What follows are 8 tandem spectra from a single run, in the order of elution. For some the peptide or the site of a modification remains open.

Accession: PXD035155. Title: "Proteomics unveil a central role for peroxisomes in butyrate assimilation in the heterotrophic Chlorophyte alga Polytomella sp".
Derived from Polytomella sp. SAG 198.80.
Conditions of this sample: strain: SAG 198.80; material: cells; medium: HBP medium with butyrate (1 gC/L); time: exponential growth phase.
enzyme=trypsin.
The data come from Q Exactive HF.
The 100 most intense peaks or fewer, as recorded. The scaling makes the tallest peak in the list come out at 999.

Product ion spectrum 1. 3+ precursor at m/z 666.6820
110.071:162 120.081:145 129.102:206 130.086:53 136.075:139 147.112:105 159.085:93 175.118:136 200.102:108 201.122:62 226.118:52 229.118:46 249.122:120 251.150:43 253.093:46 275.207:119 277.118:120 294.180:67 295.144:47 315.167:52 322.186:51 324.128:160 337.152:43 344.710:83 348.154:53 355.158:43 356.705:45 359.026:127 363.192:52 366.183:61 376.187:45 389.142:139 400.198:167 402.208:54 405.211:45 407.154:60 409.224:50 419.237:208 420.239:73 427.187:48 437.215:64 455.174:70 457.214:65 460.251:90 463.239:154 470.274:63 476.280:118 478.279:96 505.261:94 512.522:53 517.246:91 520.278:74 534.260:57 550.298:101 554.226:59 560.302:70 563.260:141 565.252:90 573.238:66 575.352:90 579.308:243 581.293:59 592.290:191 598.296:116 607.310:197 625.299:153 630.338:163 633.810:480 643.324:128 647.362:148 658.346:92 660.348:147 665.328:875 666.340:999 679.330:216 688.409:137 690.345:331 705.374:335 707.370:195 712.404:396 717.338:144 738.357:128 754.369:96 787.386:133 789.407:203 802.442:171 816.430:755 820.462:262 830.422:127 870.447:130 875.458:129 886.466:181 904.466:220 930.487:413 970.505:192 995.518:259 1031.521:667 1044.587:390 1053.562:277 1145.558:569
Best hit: ADHLLEHHLEALLDDKK as its M+1 isotope, secure
Mods: none
Observed mass: 1997.024 Da (M+1 peak)
Peak assignments:
  110.071 immonium H
  129.102 y1-H2O
  130.086 y1-NH3
  147.112 y1
  275.207 y2
  324.128 b3
  437.215 b4
  505.261 y4
  550.298 b5
  598.296 b10²⁺
  633.810 b11²⁺
  660.348 precursor-H2O³⁺
  679.330 b6
  690.345 b12²⁺
  1044.587 y9

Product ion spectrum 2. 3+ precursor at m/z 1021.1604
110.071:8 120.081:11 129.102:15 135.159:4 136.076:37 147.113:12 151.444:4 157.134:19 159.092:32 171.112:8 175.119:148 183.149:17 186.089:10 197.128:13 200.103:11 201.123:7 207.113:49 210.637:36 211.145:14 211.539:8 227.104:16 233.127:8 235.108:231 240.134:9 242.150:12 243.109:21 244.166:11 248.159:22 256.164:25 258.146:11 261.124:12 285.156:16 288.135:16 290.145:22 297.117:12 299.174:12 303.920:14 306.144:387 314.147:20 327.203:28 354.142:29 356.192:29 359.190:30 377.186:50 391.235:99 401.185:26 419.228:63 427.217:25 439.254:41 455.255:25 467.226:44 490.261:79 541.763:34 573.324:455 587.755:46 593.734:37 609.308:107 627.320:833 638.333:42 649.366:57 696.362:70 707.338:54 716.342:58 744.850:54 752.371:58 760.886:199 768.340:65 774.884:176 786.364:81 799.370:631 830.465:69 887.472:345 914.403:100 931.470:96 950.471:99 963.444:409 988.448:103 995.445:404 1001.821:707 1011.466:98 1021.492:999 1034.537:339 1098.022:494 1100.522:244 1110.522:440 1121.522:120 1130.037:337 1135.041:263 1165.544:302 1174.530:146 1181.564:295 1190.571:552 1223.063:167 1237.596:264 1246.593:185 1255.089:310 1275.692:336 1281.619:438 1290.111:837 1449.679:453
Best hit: YAAIAQNAGLVPIVEPEILM[Oxidation]DGDHSIDR plus a potassium ion in place of a proton (+37.956 Da), site not determined, probable
Observed mass: 3060.459 Da
Peak assignments:
  110.071 immonium H
  136.076 immonium Y
  175.119 y1
  207.113 a2
  235.108 b2
  242.150 int AGL
  243.109 int NAG
  256.164 int AAI
  288.135 b3-H2O
  290.145 y2
  306.144 b3
  314.147 int AQN
  327.203 int AAIA
  356.192 int NAGL
  391.235 a4
  419.228 b4
  490.261 b5
  587.755 y10²⁺
  609.308 y5-H2O
  627.320 y5
  786.364 b8-NH3
  799.370 y7
  914.403 y8
  995.445 y17²⁺
  1110.522 y10-CH4SO
  1121.522 y20-NH3²⁺
  1130.037 y20²⁺
  1165.544 y21²⁺
  1174.530 y10
  1449.679 y27²⁺

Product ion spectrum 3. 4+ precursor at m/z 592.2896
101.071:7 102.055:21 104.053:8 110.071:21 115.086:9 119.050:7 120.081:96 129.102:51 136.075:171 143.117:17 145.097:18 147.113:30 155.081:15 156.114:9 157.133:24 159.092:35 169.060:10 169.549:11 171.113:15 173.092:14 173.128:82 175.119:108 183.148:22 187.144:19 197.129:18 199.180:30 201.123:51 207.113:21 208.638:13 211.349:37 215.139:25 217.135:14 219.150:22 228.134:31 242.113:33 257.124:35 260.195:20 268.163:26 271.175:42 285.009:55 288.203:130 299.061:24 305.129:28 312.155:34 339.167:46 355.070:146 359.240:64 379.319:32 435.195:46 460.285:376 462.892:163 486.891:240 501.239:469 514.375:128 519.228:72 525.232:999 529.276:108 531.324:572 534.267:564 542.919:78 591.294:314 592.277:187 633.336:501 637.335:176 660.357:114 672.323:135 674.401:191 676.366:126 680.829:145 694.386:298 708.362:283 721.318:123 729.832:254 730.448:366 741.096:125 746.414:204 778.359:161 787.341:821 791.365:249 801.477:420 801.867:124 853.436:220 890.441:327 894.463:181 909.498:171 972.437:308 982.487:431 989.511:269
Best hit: YRVDVLYEGPLDDVYATAIR, carrying a potassium ion in place of a proton (+37.956 Da) at an undetermined site, probable
Observed mass: 2365.129 Da
Peak assignments:
  136.075 immonium Y
  145.097 int AT-CO
  155.081 int GP
  173.092 int AT
  175.119 y1
  268.163 int GPL
  271.175 y2-NH3
  288.203 y2
  359.240 y3
  460.285 y4
  531.324 y5
  534.267 b4
  633.336 b5
  672.323 b11²⁺
  694.386 y6
  721.318 b12-NH3²⁺
  729.832 b12²⁺
  746.414 b6
  801.867 y14-H2O²⁺

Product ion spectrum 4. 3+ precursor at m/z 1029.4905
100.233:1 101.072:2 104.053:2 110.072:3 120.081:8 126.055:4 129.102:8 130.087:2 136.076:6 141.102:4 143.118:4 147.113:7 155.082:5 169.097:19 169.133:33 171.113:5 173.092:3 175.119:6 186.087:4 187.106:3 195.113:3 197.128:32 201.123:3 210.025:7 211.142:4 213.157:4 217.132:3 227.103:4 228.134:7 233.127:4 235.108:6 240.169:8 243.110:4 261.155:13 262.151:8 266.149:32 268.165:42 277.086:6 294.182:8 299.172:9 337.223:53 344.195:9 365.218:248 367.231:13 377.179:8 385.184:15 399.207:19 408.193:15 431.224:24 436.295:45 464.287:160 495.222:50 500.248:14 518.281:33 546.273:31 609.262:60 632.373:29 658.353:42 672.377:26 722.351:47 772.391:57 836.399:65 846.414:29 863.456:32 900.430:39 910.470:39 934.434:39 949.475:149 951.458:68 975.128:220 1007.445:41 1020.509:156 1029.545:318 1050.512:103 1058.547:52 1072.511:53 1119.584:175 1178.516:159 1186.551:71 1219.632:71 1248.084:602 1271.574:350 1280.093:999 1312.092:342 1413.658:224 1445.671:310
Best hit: VPPAVPGIMFLSGGQSEMEATLNLNSM[Oxidation]NK, carrying a potassium ion in place of a proton (+37.956 Da) at an undetermined site, uncertain
Observed mass: 3085.450 Da
Peak assignments:
  101.072 immonium Q
  104.053 immonium M
  120.081 immonium F
  129.102 y1-H2O
  130.087 y1-NH3
  147.113 y1
  169.133 a2
  197.128 b2
  243.110 int GGQ
  261.155 y2
  266.149 int PPA
  268.165 int PAV
  294.182 b3
  337.223 a4
  344.195 y3-CH4SO
  365.218 b4
  399.207 int PGIM
  408.193 y3
  431.224 y4-CH4SO
  464.287 b5
  495.222 y4
  546.273 int PGIMF
  609.262 y5
  658.353 y6-CH4SO
  722.351 y6
  772.391 y7-CH4SO
  836.399 y7
  949.475 y8
  1050.512 y9
  1178.516 y21²⁺
  1280.093 y24-CH4SO²⁺
  1312.092 y24²⁺
  1413.658 y27-CH4SO²⁺
  1445.671 y27²⁺

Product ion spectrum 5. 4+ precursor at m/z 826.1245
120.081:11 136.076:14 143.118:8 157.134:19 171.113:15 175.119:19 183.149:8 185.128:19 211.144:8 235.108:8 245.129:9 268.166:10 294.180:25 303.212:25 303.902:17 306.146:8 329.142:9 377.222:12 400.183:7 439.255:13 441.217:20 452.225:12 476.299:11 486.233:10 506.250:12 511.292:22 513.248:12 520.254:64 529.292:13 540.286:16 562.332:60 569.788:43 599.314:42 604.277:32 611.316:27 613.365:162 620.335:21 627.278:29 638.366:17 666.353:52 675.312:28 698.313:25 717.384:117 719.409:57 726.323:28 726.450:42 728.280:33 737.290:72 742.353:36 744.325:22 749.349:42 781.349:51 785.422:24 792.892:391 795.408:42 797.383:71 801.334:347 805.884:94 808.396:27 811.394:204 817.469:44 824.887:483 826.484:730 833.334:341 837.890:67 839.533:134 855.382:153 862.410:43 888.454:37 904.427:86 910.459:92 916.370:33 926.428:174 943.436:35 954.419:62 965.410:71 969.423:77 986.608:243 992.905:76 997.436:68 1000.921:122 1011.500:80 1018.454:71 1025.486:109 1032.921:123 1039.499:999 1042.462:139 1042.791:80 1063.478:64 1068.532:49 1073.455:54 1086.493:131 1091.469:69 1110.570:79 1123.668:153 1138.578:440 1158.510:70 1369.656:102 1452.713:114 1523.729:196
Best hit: IAEERPDVEVVAINDPFIDGEYMAYM[Oxidation]FK and an aluminium ion in place of three protons (+23.958 Da), position not fixed by the fragments, probable
Observed mass: 3300.469 Da
Peak assignments:
  120.081 immonium F
  136.076 immonium Y
  157.134 a2
  185.128 b2
  294.180 y2
  441.217 y3
  520.254 b9²⁺
  569.788 b10²⁺
  599.314 b5
  604.277 y4
  611.316 y5-CH4SO
  675.312 y5
  742.353 y6-CH4SO
  811.394 b7
  837.890 b15²⁺
  910.459 b8
  969.423 y7
  1011.500 a9
  1032.921 y17²⁺
  1039.499 b9
  1063.478 y27³⁺
  1073.455 y18-H2O²⁺
  1110.570 a10
  1138.578 b10
  1158.510 b21-NH3²⁺

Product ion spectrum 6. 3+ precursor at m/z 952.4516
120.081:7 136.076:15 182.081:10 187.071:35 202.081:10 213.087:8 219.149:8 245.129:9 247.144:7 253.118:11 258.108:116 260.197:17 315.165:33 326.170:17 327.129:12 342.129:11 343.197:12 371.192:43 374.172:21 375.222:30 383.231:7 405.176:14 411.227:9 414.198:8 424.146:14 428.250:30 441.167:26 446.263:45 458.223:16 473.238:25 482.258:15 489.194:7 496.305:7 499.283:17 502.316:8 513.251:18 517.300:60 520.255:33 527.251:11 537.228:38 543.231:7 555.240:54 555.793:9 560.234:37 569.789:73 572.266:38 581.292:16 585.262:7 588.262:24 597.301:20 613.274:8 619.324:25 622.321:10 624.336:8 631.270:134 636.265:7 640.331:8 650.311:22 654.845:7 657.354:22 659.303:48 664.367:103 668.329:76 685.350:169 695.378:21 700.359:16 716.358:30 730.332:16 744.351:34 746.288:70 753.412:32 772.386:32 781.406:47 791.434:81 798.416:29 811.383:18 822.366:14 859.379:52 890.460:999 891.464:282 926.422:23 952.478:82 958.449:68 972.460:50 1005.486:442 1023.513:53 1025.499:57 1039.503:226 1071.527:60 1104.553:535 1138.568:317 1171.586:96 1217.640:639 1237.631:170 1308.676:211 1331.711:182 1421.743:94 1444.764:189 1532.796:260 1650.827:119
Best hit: IAEERPDVEVVAINDPFIDGEYMAY, probable
Mods: none
Observed mass: 2854.333 Da
Peak assignments:
  120.081 immonium F
  136.076 immonium Y
  182.081 y1
  253.118 y2
  520.255 b9²⁺
  569.789 b10²⁺
  619.324 b11²⁺
  654.845 b12²⁺
  1039.503 b9
  1138.568 b10
  1237.631 b11
  1308.676 b12
  1650.827 b15

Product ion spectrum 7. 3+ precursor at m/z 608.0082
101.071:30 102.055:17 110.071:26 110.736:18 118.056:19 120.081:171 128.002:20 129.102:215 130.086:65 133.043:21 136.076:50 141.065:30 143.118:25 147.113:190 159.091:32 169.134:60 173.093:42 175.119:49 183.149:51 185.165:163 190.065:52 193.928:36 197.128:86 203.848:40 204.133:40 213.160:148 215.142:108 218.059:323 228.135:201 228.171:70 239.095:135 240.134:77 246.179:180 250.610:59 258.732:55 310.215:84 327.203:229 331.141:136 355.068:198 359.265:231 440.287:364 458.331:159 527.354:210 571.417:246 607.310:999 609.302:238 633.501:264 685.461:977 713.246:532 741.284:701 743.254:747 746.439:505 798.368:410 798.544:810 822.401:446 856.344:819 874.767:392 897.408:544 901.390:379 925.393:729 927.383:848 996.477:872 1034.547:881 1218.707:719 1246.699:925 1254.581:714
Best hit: GC[Carbamidomethyl]IVSSDLAVLNLVIVK plus a sodium ion in place of a proton (+21.982 Da), site not determined, probable
Observed mass: 1821.003 Da
Peak assignments:
  129.102 y1-H2O
  130.086 y1-NH3
  133.043 immonium C(cam)
  147.113 y1
  190.065 a2
  218.059 b2
  228.171 y2-H2O
  246.179 y2
  327.203 int VLN
  331.141 b3
  359.265 y3
  440.287 int VLNL
  458.331 y4
  571.417 y5
  685.461 y6
  741.284 b7
  746.439 y14²⁺
  798.544 y7

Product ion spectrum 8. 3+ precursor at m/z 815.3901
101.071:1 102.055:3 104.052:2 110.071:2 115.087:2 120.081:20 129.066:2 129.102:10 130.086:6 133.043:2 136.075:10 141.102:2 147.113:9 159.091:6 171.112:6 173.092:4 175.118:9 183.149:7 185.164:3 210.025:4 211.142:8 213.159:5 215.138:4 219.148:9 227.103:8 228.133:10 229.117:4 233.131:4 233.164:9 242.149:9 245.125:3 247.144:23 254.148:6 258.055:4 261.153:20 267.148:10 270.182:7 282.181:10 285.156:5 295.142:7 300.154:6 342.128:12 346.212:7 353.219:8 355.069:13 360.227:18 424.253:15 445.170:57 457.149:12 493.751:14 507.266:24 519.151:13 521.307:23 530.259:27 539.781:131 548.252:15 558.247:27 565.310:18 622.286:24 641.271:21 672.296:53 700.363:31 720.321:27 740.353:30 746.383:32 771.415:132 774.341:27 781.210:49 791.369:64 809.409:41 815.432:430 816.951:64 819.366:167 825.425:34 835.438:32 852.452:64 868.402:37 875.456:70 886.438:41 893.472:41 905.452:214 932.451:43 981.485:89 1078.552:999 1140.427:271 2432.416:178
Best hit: VFIM[Oxidation]DNC[Carbamidomethyl]EDIIPEW[Dioxidation]LNFIK, probable
Mods: oxidation on M4, carbamidomethylation on C7 and dioxidation on W14
Observed mass: 2443.148 Da
Peak assignments:
  102.055 immonium E
  104.052 immonium M
  120.081 immonium F
  129.102 y1-H2O
  130.086 y1-NH3
  133.043 immonium C(cam)
  147.113 y1
  159.091 immonium W
  183.149 int IP-CO
  211.142 int IP
  219.148 a2
  227.103 int PE
  228.133 int LN
  229.117 int DI
  247.144 b2
  261.153 y4²⁺
  360.227 b3
  445.170 int PEW[Dioxidation]
  507.266 b4
  519.151 int DNC[Carbamidomethyl]E
  521.307 y4
  539.781 y8²⁺
  622.286 b5
  672.296 int PEW[Dioxidation]LN
  819.366 int PEW[Dioxidation]LNF
  835.438 y6-NH3
  852.452 y6
  981.485 y7
  1078.552 y8
  1140.427 b9